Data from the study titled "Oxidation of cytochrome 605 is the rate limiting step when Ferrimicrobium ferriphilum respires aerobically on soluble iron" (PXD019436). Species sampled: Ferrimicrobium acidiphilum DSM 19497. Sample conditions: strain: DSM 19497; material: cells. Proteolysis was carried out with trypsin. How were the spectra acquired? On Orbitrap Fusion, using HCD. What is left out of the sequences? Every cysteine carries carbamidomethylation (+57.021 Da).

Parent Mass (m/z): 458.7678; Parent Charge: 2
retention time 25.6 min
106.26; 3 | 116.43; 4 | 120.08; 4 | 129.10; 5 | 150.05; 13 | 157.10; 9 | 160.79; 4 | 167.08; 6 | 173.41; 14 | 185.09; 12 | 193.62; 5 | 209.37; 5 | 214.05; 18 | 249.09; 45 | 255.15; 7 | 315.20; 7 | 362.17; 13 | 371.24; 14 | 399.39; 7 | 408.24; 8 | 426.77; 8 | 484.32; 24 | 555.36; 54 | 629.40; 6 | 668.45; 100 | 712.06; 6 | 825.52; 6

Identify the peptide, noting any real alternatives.
* TM(+15.99)LAIVPR [firm]

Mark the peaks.
371.24 -> y3, 484.32 -> y4, 555.36 -> y5, 668.45 -> y6, 408.24 -> y7++, 249.09 -> b2, 362.17 -> b3, 255.15 -> y2-NH3, 185.09 -> b2-CH4SO, 426.77 -> parent-CH4SO++

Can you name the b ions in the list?
b2 and b3.

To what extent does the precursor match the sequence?
m/z (calc) = 458.7679; error = -0.1 ppm.

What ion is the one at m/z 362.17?
The ion b3 accounts for m/z 362.17: the first 3 residues (TML), charge 1+.

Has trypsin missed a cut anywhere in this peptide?
The peptide contains none.